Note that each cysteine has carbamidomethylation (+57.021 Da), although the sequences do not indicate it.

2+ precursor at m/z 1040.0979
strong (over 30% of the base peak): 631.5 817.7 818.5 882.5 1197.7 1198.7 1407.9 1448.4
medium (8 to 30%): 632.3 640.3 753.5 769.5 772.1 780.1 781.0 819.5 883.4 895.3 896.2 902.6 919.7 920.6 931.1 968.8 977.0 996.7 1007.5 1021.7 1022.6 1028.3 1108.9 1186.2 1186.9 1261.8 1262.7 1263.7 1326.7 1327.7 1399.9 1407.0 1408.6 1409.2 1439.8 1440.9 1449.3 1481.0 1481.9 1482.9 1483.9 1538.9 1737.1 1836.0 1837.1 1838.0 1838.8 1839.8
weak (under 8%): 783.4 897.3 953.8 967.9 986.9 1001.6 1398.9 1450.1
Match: GEIAAVVLEPVVGNAGFIVPK
ID confidence: 90%
Mods: none | Theoretical neutral mass: 2078.1776 Da | Mass error: +1.8 ppm | Intensity explained: 32% | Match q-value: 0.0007 | Organism: Ceratopteris richardii | Order taken from the database: G1-V6, P10-V11, G13-I18, P20-K21
Assignments: 640.3 = b7, 753.5 = b8, 882.5 = b9, 883.4 = b9 isotope, 902.6 = y9, 1001.6 = y10, 1197.7 = y12, 1198.7 = y12 isotope, 1326.7 = y13, 1327.7 = y13 isotope, 1439.8 = y14, 1440.9 = y14 isotope, 1538.9 = y15, 1737.1 = b18, 1836.0 = b19, 1837.1 = b19 isotope

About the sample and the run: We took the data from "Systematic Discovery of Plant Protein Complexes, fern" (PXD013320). Species: Ceratopteris richardii. Native protein complexes of fern (Ceratopteris richardii) frond extract were separated by size exclusion chromatography to profile co-fractionating proteins. Runs are consecutive fractions of a single separation, with no treatment comparison. Sample details: run type: fraction series; material: frond extract; extract: native extract, size exclusion chromatography. Protein digestion was performed with trypsin. The mass spectrometer used for acquisition was Orbitrap Fusion. Fragment tolerance: 0.5 m/z.